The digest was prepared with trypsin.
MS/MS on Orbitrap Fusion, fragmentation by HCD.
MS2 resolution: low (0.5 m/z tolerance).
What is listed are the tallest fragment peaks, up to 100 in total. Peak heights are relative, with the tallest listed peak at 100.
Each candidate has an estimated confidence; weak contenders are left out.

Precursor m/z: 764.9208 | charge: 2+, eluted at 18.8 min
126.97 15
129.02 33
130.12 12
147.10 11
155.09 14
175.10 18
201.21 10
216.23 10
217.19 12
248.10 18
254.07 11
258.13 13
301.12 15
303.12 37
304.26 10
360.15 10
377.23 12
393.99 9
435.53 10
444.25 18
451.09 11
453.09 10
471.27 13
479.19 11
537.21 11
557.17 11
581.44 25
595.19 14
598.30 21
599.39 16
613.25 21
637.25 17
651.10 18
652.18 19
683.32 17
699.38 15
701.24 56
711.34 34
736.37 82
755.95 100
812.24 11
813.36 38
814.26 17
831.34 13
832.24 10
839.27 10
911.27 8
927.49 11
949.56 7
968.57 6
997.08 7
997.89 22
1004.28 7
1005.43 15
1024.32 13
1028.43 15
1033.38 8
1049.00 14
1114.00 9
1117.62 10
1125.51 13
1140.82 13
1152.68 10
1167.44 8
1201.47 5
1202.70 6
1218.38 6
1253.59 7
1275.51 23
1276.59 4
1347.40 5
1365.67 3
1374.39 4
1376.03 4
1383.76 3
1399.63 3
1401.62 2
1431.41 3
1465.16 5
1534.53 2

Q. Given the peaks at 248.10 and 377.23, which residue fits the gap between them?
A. With a residue mass of 129.04, glutamate (E) matches the gap of 129.13.

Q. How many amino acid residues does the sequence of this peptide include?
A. The peptide is 14 residues long.

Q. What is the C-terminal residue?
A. Lysine, K.

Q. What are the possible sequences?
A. GPVGTILDRKDETK
Chance of being right: 0.99
Also possible: none

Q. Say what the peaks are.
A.
a2 126.97
y1-18 129.02
y1 147.10
b2 155.09
y2 248.10
b3 254.07
y3-17 360.15
y3 377.23
y13^2 736.37
precursor-18^2 755.95
y9 1117.62
b11 1152.68
y10-17 1201.47
a12 1253.59
y11 1275.51
y11 isotope 1276.59
b13-17 1365.67

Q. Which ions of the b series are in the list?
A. b2, b3 and b11.

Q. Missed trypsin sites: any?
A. Cleavage was missed after R9 and K10, for a total of 2.